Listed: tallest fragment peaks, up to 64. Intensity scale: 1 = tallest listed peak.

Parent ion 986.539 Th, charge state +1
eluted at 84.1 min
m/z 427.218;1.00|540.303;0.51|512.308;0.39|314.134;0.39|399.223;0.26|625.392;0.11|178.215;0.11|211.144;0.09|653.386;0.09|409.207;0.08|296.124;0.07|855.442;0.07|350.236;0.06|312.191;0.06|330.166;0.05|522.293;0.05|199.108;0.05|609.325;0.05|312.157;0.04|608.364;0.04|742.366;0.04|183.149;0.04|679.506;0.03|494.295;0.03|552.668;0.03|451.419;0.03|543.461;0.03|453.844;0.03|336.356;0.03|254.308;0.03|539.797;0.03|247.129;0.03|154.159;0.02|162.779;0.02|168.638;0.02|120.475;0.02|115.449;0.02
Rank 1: IPTDIISDL 99%
PTMs: none | Formula: C44H75N9O16 | Theoretical neutral mass: 985.5332 Da | Backbone bonds with an ion: 7 of 8 | From protein: Antiviral innate immune response receptor RIG-I (RIGI, O95786) | Position in protein: 119-127 | Measured neutral mass: 985.532 Da | Residues whose order the peaks leave open: I1-P2
Matched peaks:
m/z 427.218;1.00 [b(4)]|540.303;0.51 [b(5)]|512.308;0.39 [a(5)]|314.134;0.39 [int. PTD]|399.223;0.26 [a(4)]|625.392;0.11 [a(6)]|178.215;0.11 [unassigned]|211.144;0.09 [b(2)]|653.386;0.09 [b(6)]|409.207;0.08 [b(4)-18]|296.124;0.07 [int. PTD-18]|855.442;0.07 [b(8)]|350.236;0.06 [unassigned]|312.191;0.06 [b(3)]|330.166;0.05 [int. TDI]|522.293;0.05 [b(5)-18]|199.108;0.05 [int. PT]|609.325;0.05 [unassigned]|312.157;0.04 [int. TDI-18]|608.364;0.04 [unassigned]|742.366;0.04 [unassigned]|183.149;0.04 [a(2)]|679.506;0.03 [unassigned]|494.295;0.03 [unassigned]|552.668;0.03 [unassigned]|451.419;0.03 [unassigned]|543.461;0.03 [unassigned]|453.844;0.03 [unassigned]|336.356;0.03 [unassigned]|254.308;0.03 [unassigned]|539.797;0.03 [unassigned]|247.129;0.03 [y(2)]|154.159;0.02 [unassigned]|162.779;0.02 [unassigned]|168.638;0.02 [unassigned]|120.475;0.02 [unassigned]|115.449;0.02 [unassigned]

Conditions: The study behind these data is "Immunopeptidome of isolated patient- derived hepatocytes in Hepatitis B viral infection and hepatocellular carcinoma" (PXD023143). Sampled organism(s): Homo sapiens. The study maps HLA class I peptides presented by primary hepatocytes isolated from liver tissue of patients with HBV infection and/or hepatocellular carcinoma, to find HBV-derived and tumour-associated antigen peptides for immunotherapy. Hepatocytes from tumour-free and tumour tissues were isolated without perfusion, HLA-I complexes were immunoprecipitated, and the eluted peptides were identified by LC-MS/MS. Enzyme field: none; sample not digested. Setup: Orbitrap Fusion Lumos, HCD.